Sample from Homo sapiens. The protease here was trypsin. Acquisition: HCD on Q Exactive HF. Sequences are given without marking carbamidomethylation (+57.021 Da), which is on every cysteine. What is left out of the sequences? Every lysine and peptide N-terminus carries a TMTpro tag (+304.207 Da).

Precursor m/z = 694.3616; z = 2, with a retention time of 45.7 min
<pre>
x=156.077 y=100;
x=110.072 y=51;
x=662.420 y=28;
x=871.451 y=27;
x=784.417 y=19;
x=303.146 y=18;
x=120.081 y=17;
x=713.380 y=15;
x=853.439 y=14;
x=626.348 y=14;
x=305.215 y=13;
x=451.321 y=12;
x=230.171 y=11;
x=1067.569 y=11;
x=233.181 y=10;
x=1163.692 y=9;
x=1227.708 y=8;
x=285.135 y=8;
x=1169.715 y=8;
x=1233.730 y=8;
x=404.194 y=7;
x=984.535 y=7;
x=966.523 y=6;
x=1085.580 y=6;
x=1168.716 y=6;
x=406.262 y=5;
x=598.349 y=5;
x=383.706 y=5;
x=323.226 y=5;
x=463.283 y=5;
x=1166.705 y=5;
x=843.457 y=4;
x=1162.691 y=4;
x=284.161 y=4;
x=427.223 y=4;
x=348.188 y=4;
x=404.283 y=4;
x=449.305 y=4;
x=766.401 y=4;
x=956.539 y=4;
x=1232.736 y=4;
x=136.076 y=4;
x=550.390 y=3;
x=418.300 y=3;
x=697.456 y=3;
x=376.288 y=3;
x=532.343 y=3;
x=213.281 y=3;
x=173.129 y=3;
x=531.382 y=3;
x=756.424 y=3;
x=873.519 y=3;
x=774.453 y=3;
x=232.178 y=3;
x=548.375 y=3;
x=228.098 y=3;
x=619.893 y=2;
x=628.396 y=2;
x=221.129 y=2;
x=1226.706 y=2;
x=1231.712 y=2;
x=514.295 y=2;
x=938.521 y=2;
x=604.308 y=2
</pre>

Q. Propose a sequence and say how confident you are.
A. TGYSASITFH
Certainty: 0.99
Alternative assignments: n/a

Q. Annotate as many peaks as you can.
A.
- 156.077: y1
- 303.146: y2
- 404.194: y3
- 604.308: y5
- 406.262: b1
- 463.283: b2
- 626.348: b3
- 713.380: b4
- 784.417: b5
- 871.451: b6
- 984.535: b7
- 1085.580: b8
- 285.135: y2-H2O
- 766.401: b5-H2O
- 853.439: b6-H2O
- 966.523: b7-H2O
- 1067.569: b8-H2O
- 598.349: a3
- 756.424: a5
- 843.457: a6
- 956.539: a7
- 110.072: H immonium
- 120.081: F immonium
- 136.076: Y immonium
- 305.215: intact tag